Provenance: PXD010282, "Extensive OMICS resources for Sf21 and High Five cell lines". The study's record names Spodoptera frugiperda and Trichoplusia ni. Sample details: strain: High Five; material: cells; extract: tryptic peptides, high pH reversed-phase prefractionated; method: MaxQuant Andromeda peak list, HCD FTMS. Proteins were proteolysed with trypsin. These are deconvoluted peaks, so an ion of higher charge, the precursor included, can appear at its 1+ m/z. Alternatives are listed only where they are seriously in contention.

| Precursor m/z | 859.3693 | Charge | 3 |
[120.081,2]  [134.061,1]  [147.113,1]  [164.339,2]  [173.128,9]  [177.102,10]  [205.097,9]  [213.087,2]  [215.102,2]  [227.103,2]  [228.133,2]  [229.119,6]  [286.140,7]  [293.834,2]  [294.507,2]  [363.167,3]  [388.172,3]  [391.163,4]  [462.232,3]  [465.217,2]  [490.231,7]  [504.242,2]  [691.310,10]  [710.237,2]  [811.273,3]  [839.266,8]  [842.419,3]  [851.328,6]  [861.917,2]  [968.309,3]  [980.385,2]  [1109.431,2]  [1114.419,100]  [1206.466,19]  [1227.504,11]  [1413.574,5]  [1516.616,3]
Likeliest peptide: VEIC(+57.02)NLNPDSLDPEEC(+57.02)PEGC(+57.02)TK, probability 90%
Modifications: carbamidomethylation on C4, carbamidomethylation on C16 and carbamidomethylation on C20 | Monoisotopic mass: 2575.0877 Da | Error: -0.6 ppm | Backbone bonds with an ion: 8 of 21 | Stretches of unproven order: V1-E2, I3-D12, P17-E18, G19-T21
Fragment ions:
[120.081,2] [n/a]  [134.061,1] [n/a]  [147.113,1] [y1]  [164.339,2] [n/a]  [173.128,9] [n/a]  [177.102,10] [n/a]  [205.097,9] [n/a]  [213.087,2] [n/a]  [215.102,2] [n/a]  [227.103,2] [n/a]  [228.133,2] [n/a]  [229.119,6] [b2]  [286.140,7] [n/a]  [293.834,2] [n/a]  [294.507,2] [n/a]  [363.167,3] [n/a]  [388.172,3] [n/a]  [391.163,4] [y3-NH3]  [462.232,3] [n/a]  [465.217,2] [y4]  [490.231,7] [n/a]  [504.242,2] [n/a]  [691.310,10] [y6]  [710.237,2] [n/a]  [811.273,3] [n/a]  [839.266,8] [n/a]  [842.419,3] [n/a]  [851.328,6] [y7]  [861.917,2] [n/a]  [968.309,3] [n/a]  [980.385,2] [y8]  [1109.431,2] [y9]  [1114.419,100] [n/a]  [1206.466,19] [y10]  [1227.504,11] [n/a]  [1413.574,5] [n/a]  [1516.616,3] [n/a]